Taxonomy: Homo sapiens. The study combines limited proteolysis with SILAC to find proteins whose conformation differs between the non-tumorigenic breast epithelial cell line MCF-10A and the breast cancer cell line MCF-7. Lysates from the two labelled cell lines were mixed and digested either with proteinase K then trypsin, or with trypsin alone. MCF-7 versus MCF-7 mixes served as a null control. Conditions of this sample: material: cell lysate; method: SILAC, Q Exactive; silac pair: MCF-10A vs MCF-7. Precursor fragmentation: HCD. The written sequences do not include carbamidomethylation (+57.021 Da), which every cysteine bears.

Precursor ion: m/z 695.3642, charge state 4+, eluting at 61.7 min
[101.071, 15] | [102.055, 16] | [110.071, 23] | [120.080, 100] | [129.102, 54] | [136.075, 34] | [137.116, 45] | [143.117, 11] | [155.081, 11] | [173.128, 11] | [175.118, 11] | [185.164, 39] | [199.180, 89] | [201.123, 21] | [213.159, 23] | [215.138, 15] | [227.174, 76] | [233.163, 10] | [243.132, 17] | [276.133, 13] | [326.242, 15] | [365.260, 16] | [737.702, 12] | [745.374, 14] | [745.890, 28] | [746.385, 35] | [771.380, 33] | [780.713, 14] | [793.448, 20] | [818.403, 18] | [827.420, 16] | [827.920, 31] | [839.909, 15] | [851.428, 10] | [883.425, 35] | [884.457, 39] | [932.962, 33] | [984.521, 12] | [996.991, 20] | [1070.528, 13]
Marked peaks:
  771.380 y13 2+
  839.909 y14 2+
  883.425 y15 2+
  932.962 y16 2+
  996.991 y17 2+
  1070.528 y18 2+
  737.702 y19 3+
  780.713 y20 3+
  818.403 y21 3+
  851.428 y22 3+
  227.174 b2
  326.242 b3
  884.457 y8-H2O
  199.180 a2
  101.071 immonium Q
  102.055 immonium E
  110.071 immonium H
  120.080 immonium F
Plausible peptides:
* LLVLEAFQVSHPCRQ(+0.98)PDTPTELRA [high, 90%]
PTMs: deamidation on Q15
Elemental formula: C122H196N34O38S
Mass error: +3.8 ppm
Bonds covered: 10 of 23
Protein match: Maleylacetoacetate isomerase (GSTZ1, O43708)
Protein positions: 193-216
Protein's organism: Homo sapiens
Residues whose order the peaks leave open: P12-A24